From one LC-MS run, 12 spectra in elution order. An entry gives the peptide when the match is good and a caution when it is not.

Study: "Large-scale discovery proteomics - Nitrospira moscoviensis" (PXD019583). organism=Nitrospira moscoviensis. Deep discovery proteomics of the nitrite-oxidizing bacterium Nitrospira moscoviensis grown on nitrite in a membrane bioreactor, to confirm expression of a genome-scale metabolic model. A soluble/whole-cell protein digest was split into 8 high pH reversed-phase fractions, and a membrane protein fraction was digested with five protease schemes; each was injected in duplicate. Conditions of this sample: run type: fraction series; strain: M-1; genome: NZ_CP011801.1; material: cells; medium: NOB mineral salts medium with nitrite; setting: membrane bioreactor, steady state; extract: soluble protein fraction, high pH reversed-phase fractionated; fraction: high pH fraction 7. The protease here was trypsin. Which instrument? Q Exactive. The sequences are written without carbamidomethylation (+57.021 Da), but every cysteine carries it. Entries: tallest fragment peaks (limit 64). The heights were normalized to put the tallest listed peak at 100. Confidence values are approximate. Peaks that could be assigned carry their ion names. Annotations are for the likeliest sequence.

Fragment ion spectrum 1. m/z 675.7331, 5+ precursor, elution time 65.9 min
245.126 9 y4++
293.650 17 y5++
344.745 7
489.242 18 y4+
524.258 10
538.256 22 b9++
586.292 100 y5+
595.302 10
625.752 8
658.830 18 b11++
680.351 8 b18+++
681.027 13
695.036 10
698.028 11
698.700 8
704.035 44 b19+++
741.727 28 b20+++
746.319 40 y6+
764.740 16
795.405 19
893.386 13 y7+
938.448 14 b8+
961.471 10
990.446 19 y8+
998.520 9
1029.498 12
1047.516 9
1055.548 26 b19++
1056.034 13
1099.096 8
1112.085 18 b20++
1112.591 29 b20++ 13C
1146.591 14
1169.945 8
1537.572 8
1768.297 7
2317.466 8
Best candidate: N[+0.9840]GRPHEFVHLQPARPISTALCPFCPGQER at M+2 (confidence 0.90)
Calculated mass: 3371.6404 Da | Bond coverage: 11 of 28 | Order not shown by the fragments: N1-V8, L10-Q11, P12-T18, G26-R29

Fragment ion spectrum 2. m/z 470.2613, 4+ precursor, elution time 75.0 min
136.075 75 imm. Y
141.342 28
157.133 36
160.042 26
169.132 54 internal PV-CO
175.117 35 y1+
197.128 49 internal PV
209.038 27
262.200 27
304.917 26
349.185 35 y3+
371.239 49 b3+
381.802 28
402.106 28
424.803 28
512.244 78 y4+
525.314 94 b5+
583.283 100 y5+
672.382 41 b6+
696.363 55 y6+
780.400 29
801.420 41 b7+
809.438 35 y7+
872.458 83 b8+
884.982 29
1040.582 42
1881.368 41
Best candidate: RLTPGFEAPVLLAYSSR at M+1 (confidence 0.99)
Calculated mass: 1876.0207 Da | Bond coverage: 11 of 16 | Order not shown by the fragments: R1-T3, P4-G5, P9-V10

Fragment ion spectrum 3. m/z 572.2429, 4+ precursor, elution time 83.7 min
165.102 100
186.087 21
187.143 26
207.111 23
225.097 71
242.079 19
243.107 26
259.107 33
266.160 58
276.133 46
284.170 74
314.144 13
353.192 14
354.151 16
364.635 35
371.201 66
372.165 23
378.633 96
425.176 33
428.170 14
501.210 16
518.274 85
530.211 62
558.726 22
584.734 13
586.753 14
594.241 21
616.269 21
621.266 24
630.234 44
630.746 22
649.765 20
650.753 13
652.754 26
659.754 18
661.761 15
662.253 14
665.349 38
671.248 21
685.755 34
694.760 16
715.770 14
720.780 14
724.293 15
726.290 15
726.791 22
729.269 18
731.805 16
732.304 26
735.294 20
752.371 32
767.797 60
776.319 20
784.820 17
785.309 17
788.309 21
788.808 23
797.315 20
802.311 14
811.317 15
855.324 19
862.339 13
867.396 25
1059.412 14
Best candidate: unassigned

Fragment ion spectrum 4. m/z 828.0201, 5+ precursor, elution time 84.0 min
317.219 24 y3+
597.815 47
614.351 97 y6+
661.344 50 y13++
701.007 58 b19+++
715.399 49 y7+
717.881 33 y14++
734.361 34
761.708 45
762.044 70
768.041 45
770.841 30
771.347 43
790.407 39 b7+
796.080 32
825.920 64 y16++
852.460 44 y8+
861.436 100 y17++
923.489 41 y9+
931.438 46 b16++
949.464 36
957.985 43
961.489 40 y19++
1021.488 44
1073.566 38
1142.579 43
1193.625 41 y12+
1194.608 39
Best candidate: LKEQGYALTAFYDSHHPAALSLASELQAQAAHTPAEVAK at M+1 (confidence 0.90)
Calculated mass: 4134.0811 Da | Bond coverage: 14 of 38 | Order not shown by the fragments: L1-A7, L8-H16, P17-A19, S21-L22, S24-E25, A28-A30, P34-E36, V37-K39

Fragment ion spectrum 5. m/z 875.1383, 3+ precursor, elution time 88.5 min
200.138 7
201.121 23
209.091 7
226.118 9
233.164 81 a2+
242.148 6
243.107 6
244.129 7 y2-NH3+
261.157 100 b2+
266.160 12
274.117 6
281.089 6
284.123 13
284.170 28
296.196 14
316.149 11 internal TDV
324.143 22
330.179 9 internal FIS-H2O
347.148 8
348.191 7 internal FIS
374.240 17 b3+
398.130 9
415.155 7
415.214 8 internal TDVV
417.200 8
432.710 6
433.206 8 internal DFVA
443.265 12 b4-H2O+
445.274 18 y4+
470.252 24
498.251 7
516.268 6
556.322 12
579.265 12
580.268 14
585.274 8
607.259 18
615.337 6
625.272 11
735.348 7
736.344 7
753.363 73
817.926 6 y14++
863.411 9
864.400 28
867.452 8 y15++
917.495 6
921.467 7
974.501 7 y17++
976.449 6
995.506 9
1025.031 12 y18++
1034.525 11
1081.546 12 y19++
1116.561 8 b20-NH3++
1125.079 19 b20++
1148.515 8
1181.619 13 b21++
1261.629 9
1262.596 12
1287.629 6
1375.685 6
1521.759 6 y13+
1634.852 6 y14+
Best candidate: LFISLTDVVINDKDRSDFVAINK at M+1 (confidence 0.90)
Calculated mass: 2621.4065 Da | Bond coverage: 11 of 22 | Order not shown by the fragments: L1-F2, D7-V8, N11-V19, N22-K23

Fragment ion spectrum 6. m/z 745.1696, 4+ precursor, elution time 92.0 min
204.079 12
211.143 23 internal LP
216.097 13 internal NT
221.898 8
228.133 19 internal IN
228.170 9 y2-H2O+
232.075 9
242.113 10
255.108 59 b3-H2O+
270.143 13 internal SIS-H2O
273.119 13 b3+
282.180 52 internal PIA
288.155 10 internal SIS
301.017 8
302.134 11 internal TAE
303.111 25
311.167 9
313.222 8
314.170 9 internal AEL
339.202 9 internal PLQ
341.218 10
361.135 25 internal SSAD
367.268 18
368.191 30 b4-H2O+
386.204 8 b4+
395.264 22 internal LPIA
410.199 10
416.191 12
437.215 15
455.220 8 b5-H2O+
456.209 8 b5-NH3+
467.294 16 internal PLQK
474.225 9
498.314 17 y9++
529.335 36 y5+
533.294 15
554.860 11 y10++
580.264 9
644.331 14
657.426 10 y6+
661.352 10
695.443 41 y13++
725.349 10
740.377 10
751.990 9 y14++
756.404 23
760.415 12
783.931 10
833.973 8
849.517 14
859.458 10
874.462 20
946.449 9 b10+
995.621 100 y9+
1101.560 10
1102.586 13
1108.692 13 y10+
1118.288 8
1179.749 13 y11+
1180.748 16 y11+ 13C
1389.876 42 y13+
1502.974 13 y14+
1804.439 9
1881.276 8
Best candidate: NASISISSADINTAELPIALPLQKPVSVK at M+1 (confidence 0.90)
Calculated mass: 2975.6543 Da | Bond coverage: 10 of 28 | Order not shown by the fragments: N1-S3, S5-D10, I11-E15, P17-I18, P21-Q23, P25-K29

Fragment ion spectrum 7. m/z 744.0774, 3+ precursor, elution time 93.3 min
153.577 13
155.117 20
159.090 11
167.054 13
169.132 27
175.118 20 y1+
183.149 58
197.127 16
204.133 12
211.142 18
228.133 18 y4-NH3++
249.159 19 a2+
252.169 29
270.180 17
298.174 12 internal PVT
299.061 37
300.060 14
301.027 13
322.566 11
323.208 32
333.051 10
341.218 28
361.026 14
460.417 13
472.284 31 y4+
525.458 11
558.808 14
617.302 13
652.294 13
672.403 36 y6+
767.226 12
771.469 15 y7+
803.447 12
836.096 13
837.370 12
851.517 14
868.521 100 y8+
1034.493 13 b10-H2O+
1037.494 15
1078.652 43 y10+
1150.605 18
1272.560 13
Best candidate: LYEQTFAAGAVPIPVTVPSIR at M+1 (confidence 0.90)
Calculated mass: 2228.2205 Da | Bond coverage: 6 of 20 | Order not shown by the fragments: L1-V11, P12-I13, T16-V17, P18-I20

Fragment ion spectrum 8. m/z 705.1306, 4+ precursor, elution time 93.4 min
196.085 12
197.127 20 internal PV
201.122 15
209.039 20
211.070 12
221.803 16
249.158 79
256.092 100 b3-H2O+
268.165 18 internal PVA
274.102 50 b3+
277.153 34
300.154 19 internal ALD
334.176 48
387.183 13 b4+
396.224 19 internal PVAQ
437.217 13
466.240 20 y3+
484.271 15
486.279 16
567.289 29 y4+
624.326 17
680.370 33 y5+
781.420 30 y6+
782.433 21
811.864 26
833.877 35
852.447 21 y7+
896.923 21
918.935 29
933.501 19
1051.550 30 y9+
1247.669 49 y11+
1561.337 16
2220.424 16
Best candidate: DSAIALDLAAHAGLHLPVAQATLTQYR at M+1 (confidence 0.90)
Calculated mass: 2815.4981 Da | Bond coverage: 9 of 26 | Order not shown by the fragments: D1-A3, A5-L16, P17-V18, A19-Q20, Q25-R27

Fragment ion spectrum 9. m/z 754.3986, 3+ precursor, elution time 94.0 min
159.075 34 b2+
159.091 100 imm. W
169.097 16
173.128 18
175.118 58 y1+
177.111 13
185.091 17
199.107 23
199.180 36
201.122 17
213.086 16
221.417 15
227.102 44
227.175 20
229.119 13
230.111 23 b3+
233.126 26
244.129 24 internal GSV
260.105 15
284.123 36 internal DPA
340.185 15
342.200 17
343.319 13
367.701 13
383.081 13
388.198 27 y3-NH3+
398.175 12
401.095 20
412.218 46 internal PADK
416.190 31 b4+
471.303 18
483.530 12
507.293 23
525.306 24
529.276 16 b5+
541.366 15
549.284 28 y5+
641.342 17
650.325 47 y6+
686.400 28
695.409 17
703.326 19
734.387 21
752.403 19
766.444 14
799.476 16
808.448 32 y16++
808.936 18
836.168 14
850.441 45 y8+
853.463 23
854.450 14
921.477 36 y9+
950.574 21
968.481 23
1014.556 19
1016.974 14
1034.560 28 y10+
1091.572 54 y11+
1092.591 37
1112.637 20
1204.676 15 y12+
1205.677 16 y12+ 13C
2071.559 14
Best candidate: TGAWLDPADKIGLASLTGSVMR at M+2 (confidence 0.99)
Calculated mass: 2258.1729 Da | Bond coverage: 13 of 21 | Order not shown by the fragments: T1-G2, P7-K10, S15-L16, G18-M21

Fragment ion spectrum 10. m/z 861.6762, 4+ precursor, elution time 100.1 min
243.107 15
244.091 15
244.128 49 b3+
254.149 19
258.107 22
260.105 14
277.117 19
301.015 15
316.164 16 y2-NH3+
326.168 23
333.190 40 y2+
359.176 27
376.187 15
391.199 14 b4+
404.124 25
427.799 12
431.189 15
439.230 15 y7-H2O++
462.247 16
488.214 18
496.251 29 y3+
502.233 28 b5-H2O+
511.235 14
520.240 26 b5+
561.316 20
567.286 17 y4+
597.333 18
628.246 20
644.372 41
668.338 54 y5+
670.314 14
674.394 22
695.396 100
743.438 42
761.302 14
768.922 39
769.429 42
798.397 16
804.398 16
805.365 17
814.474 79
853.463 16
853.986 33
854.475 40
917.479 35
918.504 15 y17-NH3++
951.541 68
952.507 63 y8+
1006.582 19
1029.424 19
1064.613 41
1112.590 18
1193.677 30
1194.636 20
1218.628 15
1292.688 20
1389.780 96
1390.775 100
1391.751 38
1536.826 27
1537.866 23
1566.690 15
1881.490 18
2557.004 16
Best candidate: TAAFEVCDQLGDAPNLHVLPVGNAGNITAYWK at M+2 (confidence 0.85)
Calculated mass: 3440.6823 Da | Bond coverage: 8 of 31 | Order not shown by the fragments: T1-A3, V6-A24, G25-I27, W31-K32

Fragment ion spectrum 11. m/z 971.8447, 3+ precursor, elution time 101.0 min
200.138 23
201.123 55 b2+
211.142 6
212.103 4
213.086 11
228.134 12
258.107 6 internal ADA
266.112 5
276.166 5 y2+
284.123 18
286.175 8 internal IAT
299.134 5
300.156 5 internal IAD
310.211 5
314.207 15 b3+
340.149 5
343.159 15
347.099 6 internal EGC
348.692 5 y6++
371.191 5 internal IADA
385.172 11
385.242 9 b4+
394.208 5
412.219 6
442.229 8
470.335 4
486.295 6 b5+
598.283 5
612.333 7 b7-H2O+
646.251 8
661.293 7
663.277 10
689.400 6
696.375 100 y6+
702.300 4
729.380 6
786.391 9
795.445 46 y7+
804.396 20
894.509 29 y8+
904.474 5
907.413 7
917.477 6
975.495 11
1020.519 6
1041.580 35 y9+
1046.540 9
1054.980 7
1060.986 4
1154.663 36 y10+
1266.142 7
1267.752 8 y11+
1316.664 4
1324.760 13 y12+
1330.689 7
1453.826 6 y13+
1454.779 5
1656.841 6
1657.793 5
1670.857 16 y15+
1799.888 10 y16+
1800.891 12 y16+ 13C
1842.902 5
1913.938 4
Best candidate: TVIATGSIADALEGCEGILFVVPSHVTR at M+1 (confidence 0.99)
Calculated mass: 2911.5113 Da | Bond coverage: 15 of 27 | Order not shown by the fragments: T1-V2, G6-L12, G14-C15, P23-V26, T27-R28

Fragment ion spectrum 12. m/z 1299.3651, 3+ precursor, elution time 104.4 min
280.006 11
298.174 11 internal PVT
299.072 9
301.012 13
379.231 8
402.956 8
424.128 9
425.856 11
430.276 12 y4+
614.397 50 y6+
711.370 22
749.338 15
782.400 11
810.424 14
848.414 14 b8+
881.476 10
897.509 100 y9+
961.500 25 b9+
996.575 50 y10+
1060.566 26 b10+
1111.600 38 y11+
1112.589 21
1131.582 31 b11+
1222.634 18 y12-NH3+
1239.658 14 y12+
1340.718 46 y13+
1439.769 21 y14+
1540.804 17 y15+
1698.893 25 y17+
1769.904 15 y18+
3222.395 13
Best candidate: VFLGSDTQLVAPVTVGEGAVIAAGTTVTQDVPADALAIAR at M+2 (confidence 0.90)
Calculated mass: 3893.0786 Da | Bond coverage: 15 of 39 | Order not shown by the fragments: V1-Q8, P12-A22, G24-T25, P32-D34, A35-L36, A37-R40